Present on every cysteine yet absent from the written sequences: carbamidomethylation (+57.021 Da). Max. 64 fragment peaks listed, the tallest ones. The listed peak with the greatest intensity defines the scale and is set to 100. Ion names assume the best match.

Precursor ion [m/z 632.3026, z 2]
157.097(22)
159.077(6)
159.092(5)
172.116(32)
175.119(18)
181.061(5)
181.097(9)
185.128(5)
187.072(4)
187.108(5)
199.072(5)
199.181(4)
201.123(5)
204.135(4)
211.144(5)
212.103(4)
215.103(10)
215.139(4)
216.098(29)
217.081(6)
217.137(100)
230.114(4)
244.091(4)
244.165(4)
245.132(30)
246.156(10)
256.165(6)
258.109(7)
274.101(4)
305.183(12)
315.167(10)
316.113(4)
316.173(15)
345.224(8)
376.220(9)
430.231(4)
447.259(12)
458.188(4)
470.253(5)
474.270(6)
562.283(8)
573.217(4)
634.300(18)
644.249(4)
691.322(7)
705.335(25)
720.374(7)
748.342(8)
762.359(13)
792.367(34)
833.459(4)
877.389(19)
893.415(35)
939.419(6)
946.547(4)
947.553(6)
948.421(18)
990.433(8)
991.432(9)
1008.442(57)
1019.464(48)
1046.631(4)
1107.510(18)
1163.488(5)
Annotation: y2-NH3 201.123 | internal AAS-H2O 212.103 | a2 217.137 | internal AAS 230.114 | b2 245.132 | internal IAA 256.165 | internal AAD 258.109 | y3 305.183 | internal DAE 316.113 | b3 316.173 | y4 376.220 | y5-NH3 430.231 | y5 447.259 | y6 562.283 | y7 691.322 | y8 762.359 | y9 877.389 | y10 948.421 | y11 1019.464
Peptide candidates:
* MIAADAEDAASAK - 99%
Calculated monoisotopic mass: 1262.5813 Da; Backbone bonds with an ion: 9 of 12

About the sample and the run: The peptides come from proteins digested with trypsin. Mass spectrometer: Q Exactive.